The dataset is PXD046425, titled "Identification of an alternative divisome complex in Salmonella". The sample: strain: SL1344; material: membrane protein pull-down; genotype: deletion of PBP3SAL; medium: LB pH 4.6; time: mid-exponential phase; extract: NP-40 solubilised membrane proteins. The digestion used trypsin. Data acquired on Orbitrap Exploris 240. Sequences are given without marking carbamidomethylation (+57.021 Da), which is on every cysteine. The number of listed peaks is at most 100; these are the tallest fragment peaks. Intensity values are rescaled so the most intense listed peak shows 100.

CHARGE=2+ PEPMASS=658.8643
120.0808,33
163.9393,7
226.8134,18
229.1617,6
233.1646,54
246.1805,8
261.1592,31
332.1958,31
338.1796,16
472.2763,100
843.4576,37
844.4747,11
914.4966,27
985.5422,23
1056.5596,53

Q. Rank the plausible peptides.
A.
1. LFAAAGQSVPEVK | very high

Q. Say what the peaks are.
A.
120.0808	imm. F
233.1646	a(2)
246.1805	y(2)
261.1592	b(2)
332.1958	b(3)
472.2763	y(4)
843.4576	y(8)
914.4966	y(9)
985.5422	y(10)
1056.5596	y(11)

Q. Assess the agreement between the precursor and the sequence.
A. From the calculated m/z, 658.8641, an error of +0.3 ppm follows.

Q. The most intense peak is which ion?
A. That's y(4) at m/z 472.2763, in other words the last 4 residues (PEVK), charge 1+.